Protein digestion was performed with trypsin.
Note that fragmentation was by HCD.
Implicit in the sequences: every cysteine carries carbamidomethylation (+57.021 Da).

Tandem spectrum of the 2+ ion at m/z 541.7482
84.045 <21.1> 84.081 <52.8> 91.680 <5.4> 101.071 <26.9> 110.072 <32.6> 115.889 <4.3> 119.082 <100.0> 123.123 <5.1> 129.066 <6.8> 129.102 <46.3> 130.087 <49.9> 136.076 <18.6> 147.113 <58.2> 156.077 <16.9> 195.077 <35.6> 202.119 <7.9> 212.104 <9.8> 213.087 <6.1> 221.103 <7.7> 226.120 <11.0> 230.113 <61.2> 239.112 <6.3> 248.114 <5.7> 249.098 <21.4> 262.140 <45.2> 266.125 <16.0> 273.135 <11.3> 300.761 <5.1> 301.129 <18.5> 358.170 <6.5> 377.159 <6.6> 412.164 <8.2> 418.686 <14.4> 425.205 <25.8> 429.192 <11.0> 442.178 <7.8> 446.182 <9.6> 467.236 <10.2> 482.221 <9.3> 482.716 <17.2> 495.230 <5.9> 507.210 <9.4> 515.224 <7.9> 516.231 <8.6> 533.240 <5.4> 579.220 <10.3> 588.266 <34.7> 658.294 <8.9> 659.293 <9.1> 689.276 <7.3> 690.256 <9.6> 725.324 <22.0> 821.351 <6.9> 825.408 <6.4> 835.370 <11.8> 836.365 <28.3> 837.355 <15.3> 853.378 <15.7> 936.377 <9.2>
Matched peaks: [(230.113, "b2+"), (147.113, "y1+"), (84.081, "K-NH3 immonium"), (130.087, "y1-NH3+"), (129.102, "y1-H2O+"), (262.140, "y2+"), (588.266, "y4+"), (110.072, "H immonium"), (836.365, "y6-NH3+"), (101.071, "Q immonium"), (425.205, "y3+"), (725.324, "y5+"), (84.045, "Q-NH3 immonium"), (136.076, "Y immonium"), (301.129, "internal HY"), (482.716, "y7-NH3++"), (266.125, "internal QH"), (853.378, "y6+"), (418.686, "y6-NH3++"), (835.370, "y6-H2O+"), (273.135, "internal HY-CO"), (579.220, "internal HYYD"), (467.236, "a4+"), (212.104, "b2-H2O+"), (482.221, "y7-H2O++"), (936.377, "b7+"), (658.294, "b5+"), (202.119, "a2+"), (821.351, "b6+"), (358.170, "b3+"), (239.112, "b4-H2O++"), (213.087, "b2-NH3+"), (495.230, "b4+"), (248.114, "b4++"), (533.240, "precursor-NH3++")]
Ranked matches:
#1 TQQHYYDK, 99%
Mods: none
Chemical formula: C48H67N13O16
Calculated mass: 1081.4829 Da
Error: -0.9 ppm
Intensity explained: 69%
Bond coverage: 6 of 7
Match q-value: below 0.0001
Measured neutral mass: 1081.482 Da
Stretches of unproven order: T1-Q2